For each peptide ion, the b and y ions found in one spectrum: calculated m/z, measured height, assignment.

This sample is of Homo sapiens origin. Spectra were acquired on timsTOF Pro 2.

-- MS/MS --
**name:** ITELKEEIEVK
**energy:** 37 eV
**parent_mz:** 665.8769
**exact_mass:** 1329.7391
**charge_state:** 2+
# peak_mz,Height,assignment
843.446,100,b7
746.393,94,y6
344.182,89,b3
375.224,77,y3
1116.615,74,y9
874.488,69,y7
617.350,61,y5
1184.641,61,b10
714.403,55,b6
987.572,54,y8
246.181,53,y2
457.266,52,b4
1085.573,49,b9
956.530,45,b8
1217.662,39,y10
488.308,28,y4

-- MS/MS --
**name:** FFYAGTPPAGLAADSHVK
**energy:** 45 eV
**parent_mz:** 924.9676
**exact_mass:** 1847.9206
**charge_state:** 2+
# peak_mz,Height,assignment
687.314,100,b6
727.373,78,y7
295.144,77,b2
383.240,77,y3
586.266,63,b5
1162.621,57,y12
458.207,57,b3
529.245,56,b4
1263.669,53,y13
968.516,46,y10
1065.569,45,y11
1193.599,43,b12
656.336,42,y6
1320.691,27,y14
784.366,26,b7

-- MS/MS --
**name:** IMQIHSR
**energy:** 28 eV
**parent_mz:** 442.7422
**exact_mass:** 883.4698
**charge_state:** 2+
# peak_mz,Height,assignment
640.353,100,y5
512.294,33,y4
373.190,33,b3
771.393,25,y6
399.210,23,y3
262.151,22,y2
623.333,17,b5

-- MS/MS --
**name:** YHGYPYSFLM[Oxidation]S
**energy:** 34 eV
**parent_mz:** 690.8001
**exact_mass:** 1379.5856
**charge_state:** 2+
# peak_mz,Height,assignment
521.214,100,b4
366.169,76,y3
301.130,66,b2
1015.431,43,b8
513.238,43,y4
860.386,39,y7
1275.550,32,b10
868.362,30,b7
618.267,28,b5
1128.515,6,b9